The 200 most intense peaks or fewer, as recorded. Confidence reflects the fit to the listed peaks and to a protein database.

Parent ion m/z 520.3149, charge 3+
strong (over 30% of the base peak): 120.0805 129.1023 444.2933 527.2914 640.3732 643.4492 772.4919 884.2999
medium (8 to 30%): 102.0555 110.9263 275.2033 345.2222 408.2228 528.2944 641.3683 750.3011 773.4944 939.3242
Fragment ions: y2+ = 275.2033, y6+ = 643.4492, y7+ = 772.4919, b4+ = 527.2914, b5+ = 640.3732, y1-H2O+ = 129.1023, a1+ = 102.0555, immonium F = 120.0805, b4+ iso1 = 528.2944, y7+ iso1 = 773.4944
Leading candidate: ERIQIFEGVVLKK
Match confidence: 0.90
Other candidates: none in contention
Modified residues: none; Cleavages seen: 5 of 12; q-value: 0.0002; Protein match: Large ribosomal subunit protein bL19 (rplS, A0A4P9CCZ9); Location: 37-49; Organism: Eubacterium maltosivorans; Precursor neutral mass: 1557.923 Da

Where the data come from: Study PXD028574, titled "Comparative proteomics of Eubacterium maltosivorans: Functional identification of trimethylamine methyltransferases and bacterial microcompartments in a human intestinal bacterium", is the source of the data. Source species: Eubacterium maltosivorans. The sample: material: cells; medium: basal medium with 2.5 g/L peptone and 2.5 g/L yeast extract; time: late exponential phase. Proteins were proteolysed with trypsin. Note that the data were acquired on Orbitrap Exploris 480 with HCD fragmentation.